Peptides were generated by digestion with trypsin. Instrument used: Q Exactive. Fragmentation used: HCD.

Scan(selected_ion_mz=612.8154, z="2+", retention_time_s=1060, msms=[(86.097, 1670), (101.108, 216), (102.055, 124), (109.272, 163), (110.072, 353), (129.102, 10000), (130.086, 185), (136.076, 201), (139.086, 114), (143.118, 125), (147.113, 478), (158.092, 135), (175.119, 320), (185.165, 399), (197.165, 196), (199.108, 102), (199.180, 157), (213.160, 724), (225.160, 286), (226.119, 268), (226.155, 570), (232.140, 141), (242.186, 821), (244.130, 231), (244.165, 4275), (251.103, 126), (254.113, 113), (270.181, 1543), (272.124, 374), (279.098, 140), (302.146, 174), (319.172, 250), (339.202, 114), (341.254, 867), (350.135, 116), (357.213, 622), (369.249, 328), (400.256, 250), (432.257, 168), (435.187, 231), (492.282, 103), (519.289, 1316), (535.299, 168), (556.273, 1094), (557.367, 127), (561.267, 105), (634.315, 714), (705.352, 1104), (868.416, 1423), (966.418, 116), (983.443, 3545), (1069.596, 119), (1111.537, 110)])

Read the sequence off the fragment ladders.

The precursor appears at m/z 612.8154 with charge 2+; its neutral mass is 1223.616 Da.

The y series goes from the C-terminus, and its starting value is water plus a proton (19.018):
y1 175.119: +156.101 = R
y2 232.140: +57.021 = G
y3 319.172: +87.032 = S
y4 432.257: +113.085 = L/I
y5 519.289: +87.032 = S
y6 634.315: +115.026 = D
y7 705.352: +71.037 = A
y8 868.416: +163.064 = Y
y9 983.443: +115.027 = D
y10 1111.537: +128.094 = K
Subtract the last y ion from the whole peptide (MH+): 113.09 = L/I

b ions read from the N-terminal end; the starting point is a proton (1.007):
b2 242.186: +241.179 = tentatively K + L/I, order unknown
b3 357.213: +115.027 = D

The peptide assignment is LKDYADSISGR, for which the calculated mass is 1223.615 Da. The masses do not tell L from I, so that choice is not read from the ladders.

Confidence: 99%
Explained peaks:
175.119,y1
232.140,y2
319.172,y3
432.257,y4
519.289,y5
634.315,y6
705.352,y7
868.416,y8
983.443,y9
1111.537,y10
556.273,y10^2
242.186,b2
357.213,b3
158.092,y1-NH3
302.146,y3-NH3
966.418,y9-NH3
225.160,b2-NH3
339.202,b3-H2O
350.135,internal DYA
86.097,Imm-L/I
101.108,Imm-K
136.076,Imm-Y